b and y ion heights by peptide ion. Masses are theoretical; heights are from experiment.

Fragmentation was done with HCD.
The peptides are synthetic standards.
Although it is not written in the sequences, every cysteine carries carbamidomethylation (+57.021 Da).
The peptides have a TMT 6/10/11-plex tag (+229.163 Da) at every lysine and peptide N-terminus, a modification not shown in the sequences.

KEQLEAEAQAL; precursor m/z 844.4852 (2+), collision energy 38
132.10(100) [y1]
203.14(50) [y2]
331.20(20) [y3]
543.83(700) [b5²⁺]
579.35(460) [b6²⁺]
587.43(50) [b1]
643.87(1000) [b7²⁺]
679.39(490) [b8²⁺]
716.47(40) [b2]
743.42(240) [b9²⁺]
778.94(30) [b10²⁺]
844.53(70) [b3]
957.61(30) [b4]
1086.66(70) [b5]
1157.69(40) [b6]
1286.74(70) [b7]
1357.77(30) [b8]

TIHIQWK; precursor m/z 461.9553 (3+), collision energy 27
281.68(20) [y2²⁺]
291.18(910) [b3²⁺]
331.22(70) [b1]
345.71(100) [y3²⁺]
347.73(230) [b4²⁺]
376.28(510) [y1]
402.25(60) [y4²⁺]
411.76(520) [b5²⁺]
444.30(540) [b2]
470.78(30) [y5²⁺]
504.80(40) [b6²⁺]
562.36(1000) [y2]
581.36(970) [b3]
690.41(500) [y3]
694.44(170) [b4]
803.50(50) [y4]
822.50(20) [b5]

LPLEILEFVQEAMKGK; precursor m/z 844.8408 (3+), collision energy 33
343.25(1000) [b1]
376.28(200) [y1]
395.78(40) [y3²⁺]
433.30(250) [y2]
440.31(40) [b2]
461.30(80) [y4²⁺]
496.82(200) [y5²⁺]
553.39(50) [b3]
561.34(70) [y6²⁺]
625.37(150) [y7²⁺]
674.90(140) [y8²⁺]
682.43(330) [b4]
748.44(200) [y9²⁺]
790.56(140) [y3]
795.52(260) [b5]
812.96(120) [y10²⁺]
869.50(220) [y11²⁺]
908.60(130) [b6]
921.60(170) [y4]
926.04(120) [y12²⁺]
990.57(90) [y13²⁺]
992.63(220) [y5]
1037.64(250) [b7]
1047.11(40) [y14²⁺]
1050.61(60) [b14²⁺]
1095.63(910) [y15²⁺]
1121.68(200) [y6]
1184.71(140) [b8]
1249.73(220) [y7]
1283.78(90) [b9]
1348.80(130) [y8]
1495.87(130) [y9]
1540.88(40) [b11]
1611.92(30) [b12]
1624.91(110) [y10]
1738.00(60) [y11]

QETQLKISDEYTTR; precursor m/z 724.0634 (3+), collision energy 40
175.12(730) [y1]
276.17(140) [y2]
358.23(430) [b1]
377.21(80) [y3]
487.27(440) [b2]
540.28(390) [y4]
588.32(240) [b3]
593.86(550) [b6²⁺]
650.41(180) [b7²⁺]
669.32(1000) [y5]
671.36(110) [y9²⁺]
693.92(90) [b8²⁺]
716.38(410) [b4]
727.91(80) [y10²⁺]
751.43(690) [b9²⁺]
784.35(100) [y6]
791.94(50) [y11²⁺]
815.96(370) [b10²⁺]
829.46(290) [b5]
842.46(110) [y12²⁺]
871.38(320) [y7]
897.49(110) [b11²⁺]
906.98(110) [y13²⁺]
948.01(30) [b12²⁺]
984.46(290) [y8]
998.54(200) [b13²⁺]
1341.72(70) [y9]
1454.81(40) [y10]
1582.86(10) [y11]

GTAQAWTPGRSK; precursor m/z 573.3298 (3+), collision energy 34
287.19(77) [b1]
376.28(539) [y1]
387.25(500) [y5²⁺]
388.24(115) [b2]
437.77(77) [y6²⁺]
459.28(154) [b3]
463.31(423) [y2]
530.81(115) [y7²⁺]
566.33(154) [y8²⁺]
587.34(461) [b4]
628.34(231) [b10²⁺]
630.36(231) [y9²⁺]
658.37(1000) [b5]
665.88(269) [y10²⁺]
671.86(77) [b11²⁺]
716.40(231) [y11²⁺]
773.48(308) [y5]
844.45(192) [b6]
874.53(115) [y6]
945.50(308) [b7]
1060.61(77) [y7]

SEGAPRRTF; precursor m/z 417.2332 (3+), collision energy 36
166.09(50) [y1]
267.13(10) [y2]
317.20(120) [b1]
338.70(20) [y5²⁺]
402.73(130) [y7²⁺]
414.23(30) [b6²⁺]
423.24(110) [y3]
446.24(400) [b2]
467.25(20) [y8²⁺]
492.28(20) [b7²⁺]
503.27(1000) [b3]
574.30(170) [b4]

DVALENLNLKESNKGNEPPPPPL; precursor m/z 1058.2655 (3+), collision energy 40
229.15(560) [y2]
326.21(1000) [y3]
345.20(530) [b1]
423.26(640) [y4]
444.27(290) [b2]
515.30(390) [b3]
520.31(240) [y5]
617.37(90) [y6]
628.39(240) [b4]
757.43(220) [b5]
784.97(70) [b10²⁺]
849.50(70) [b11²⁺]
860.45(20) [y8]
871.47(200) [b6]
893.01(20) [b12²⁺]
950.03(30) [b13²⁺]
984.56(110) [b7]
1098.60(100) [b8]
1211.68(50) [b9]
1214.19(60) [b16²⁺]
1327.24(20) [b18²⁺]
1568.94(20) [b10]
1697.98(20) [b11]

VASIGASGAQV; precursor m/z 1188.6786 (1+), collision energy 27
246.14(40) [y2]
329.24(330) [b1]
374.20(10) [y4]
400.28(390) [b2]
461.24(50) [y5]
487.31(440) [b3]
532.27(20) [y6]
589.29(90) [y7]
600.39(1000) [b4]
657.41(440) [b5]
702.38(100) [y8]
728.45(770) [b6]
789.41(70) [y9]
815.48(570) [b7]
860.45(140) [y10]
872.50(310) [b8]
943.54(740) [b9]
1071.60(740) [b10]

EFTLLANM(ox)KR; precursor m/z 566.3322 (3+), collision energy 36
175.12(350) [y1]
266.69(250) [y2²⁺]
359.21(317) [b1]
489.29(17) [y6²⁺]
506.28(167) [b2]
532.38(33) [y2]
596.36(33) [y8²⁺]
607.33(517) [b3]
669.89(100) [y9²⁺]
720.41(1000) [b4]
761.94(100) [b9²⁺]
833.50(433) [b5]
864.49(17) [y5]
904.53(283) [b6]
977.58(33) [y6]
1018.58(67) [b7]

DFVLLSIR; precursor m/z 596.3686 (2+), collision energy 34
175.12(1000) [y1]
288.20(60) [y2]
345.20(400) [b1]
375.24(80) [y3]
488.32(70) [y4]
492.27(140) [b2]
591.33(410) [b3]
601.40(140) [y5]
700.47(110) [y6]
704.42(580) [b4]
817.50(350) [b5]
847.54(410) [y7]
904.53(340) [b6]
1017.62(70) [b7]

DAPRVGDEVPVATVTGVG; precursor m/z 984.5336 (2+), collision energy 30
175.11(60) [y2]
232.13(30) [y3]
333.18(110) [y4]
345.20(280) [b1]
416.23(80) [b2]
432.25(30) [y5]
533.29(20) [y6]
584.81(130) [b9²⁺]
604.33(10) [y7]
633.34(150) [b10²⁺]
669.39(50) [b4]
682.87(330) [b11²⁺]
718.39(570) [b12²⁺]
768.91(1000) [b13²⁺]
800.45(70) [y9]
818.45(540) [b14²⁺]
825.48(20) [b6]
868.97(480) [b15²⁺]
897.48(690) [b16²⁺]
940.50(140) [b7]
947.02(450) [b17²⁺]
1069.55(100) [b8]
1168.62(180) [b9]
1364.74(60) [b11]
1435.77(70) [b12]
1536.82(40) [b13]
1552.83(20) [y16]
1623.87(50) [y17]
1635.89(40) [b14]

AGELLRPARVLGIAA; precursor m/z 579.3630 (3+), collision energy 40
161.09(710) [y2]
301.21(158) [b1]
358.23(158) [b2]
435.27(447) [b6²⁺]
487.27(1000) [b3]
512.32(53) [y10²⁺]
519.32(79) [b8²⁺]
568.87(53) [y11²⁺]
600.36(684) [b4]
625.41(395) [y12²⁺]
699.45(26) [y7]
713.44(211) [b5]
718.44(79) [y14²⁺]
731.96(79) [b12²⁺]
770.49(53) [y8]
867.54(737) [y9]
869.54(132) [b6]

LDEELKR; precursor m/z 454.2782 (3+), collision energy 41
175.12(1000) [y1]
266.69(20) [y2²⁺]
323.23(270) [y3²⁺]
343.25(230) [b1]
387.76(210) [y4²⁺]
452.28(520) [y5²⁺]
458.28(840) [b2]
509.79(170) [y6²⁺]
587.32(550) [b3]
716.37(490) [b4]
829.45(110) [b5]
1018.57(30) [y6]

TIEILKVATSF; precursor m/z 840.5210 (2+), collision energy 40
166.09(30) [y1]
253.12(40) [y2]
331.22(580) [b1]
444.30(270) [b2]
573.34(1000) [b3]
578.89(900) [b6²⁺]
628.42(420) [b7²⁺]
663.94(350) [b8²⁺]
686.43(650) [b4]
714.47(170) [b9²⁺]
757.98(50) [b10²⁺]
799.51(460) [b5]
881.53(170) [y6]
994.61(110) [y7]
1107.70(60) [y8]
1236.74(60) [y9]
1349.82(50) [y10]